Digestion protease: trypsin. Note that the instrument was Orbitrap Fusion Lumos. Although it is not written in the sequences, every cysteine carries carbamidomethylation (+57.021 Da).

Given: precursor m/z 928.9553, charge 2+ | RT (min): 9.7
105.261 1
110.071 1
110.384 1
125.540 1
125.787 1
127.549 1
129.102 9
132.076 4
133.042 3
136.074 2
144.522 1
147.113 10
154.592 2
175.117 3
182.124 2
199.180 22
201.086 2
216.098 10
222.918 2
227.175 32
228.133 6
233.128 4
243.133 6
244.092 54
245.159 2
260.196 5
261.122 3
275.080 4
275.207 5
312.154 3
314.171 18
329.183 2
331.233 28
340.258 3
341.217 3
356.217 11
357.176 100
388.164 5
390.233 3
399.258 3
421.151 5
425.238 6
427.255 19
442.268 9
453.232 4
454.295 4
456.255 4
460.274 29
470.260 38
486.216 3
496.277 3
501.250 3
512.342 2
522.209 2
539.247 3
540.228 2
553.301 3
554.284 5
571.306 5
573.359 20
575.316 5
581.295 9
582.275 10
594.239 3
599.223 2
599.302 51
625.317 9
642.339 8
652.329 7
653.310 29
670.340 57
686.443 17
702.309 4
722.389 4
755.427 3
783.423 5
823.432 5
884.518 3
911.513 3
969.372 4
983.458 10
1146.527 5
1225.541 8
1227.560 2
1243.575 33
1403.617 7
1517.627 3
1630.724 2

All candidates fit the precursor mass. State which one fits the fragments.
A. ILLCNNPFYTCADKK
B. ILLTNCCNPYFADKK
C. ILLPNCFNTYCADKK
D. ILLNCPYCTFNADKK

Final answer: D, ILLNCPYCTFNADKK. Ion matches (b and y): 8 for A, 7 for B, 8 for C and 16 for D.

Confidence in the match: 0.99
Labelled peaks: y10 (1243.575) | b2 (227.175) | a2 (199.180) | y8 (983.458) | y1 (147.113) | y1-H2O (129.102) | y11 (1403.617) | y2 (275.207) | y5 (575.316) | y7 (823.432) | y9 (1146.527) | y11(2+) (702.309) | y6 (722.389) | b4 (454.295) | imm(C(cam)) (133.042) | y3 (390.233) | b3 (340.258) | y12 (1517.627) | y13 (1630.724) | imm(Y) (136.074)